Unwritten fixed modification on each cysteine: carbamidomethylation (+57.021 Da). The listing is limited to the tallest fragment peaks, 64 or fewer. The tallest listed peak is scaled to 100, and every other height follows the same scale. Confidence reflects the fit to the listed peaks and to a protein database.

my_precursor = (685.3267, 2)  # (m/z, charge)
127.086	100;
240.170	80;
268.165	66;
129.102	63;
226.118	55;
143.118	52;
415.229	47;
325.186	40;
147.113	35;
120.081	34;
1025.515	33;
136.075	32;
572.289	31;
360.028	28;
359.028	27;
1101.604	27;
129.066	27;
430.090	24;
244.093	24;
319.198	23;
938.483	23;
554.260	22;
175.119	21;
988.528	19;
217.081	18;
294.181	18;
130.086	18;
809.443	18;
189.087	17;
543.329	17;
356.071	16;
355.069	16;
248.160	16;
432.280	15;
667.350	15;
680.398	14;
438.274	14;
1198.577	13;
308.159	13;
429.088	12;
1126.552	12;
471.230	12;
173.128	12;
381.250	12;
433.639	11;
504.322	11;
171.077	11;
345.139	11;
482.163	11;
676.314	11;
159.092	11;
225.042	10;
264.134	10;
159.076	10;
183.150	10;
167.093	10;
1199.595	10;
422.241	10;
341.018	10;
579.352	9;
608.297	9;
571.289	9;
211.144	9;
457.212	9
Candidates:
1) GADTSEETFLATK - 0.99
Modifications: none | Calculated monoisotopic mass: 1368.6409 Da | Mass error: -1.5 ppm | Explained intensity: 26%
Matched peaks: imm F 120.08, b2 129.07, y1-H2O 129.10, y1-NH3 130.09, y1 147.11, b3 244.09, y2 248.16, y3 319.20, b4 345.14, y4 432.28, y5 579.35, y6 680.40, y7 809.44, y8 938.48, y9 1025.52, y10 1126.55

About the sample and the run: Species: Arabidopsis thaliana. Experimental condition: material: anthers; time: flower stage 12-15; extract: immunoprecipitate. Digestion protease: trypsin. Mass spectrometer: LTQ. Fragmentation method: HCD.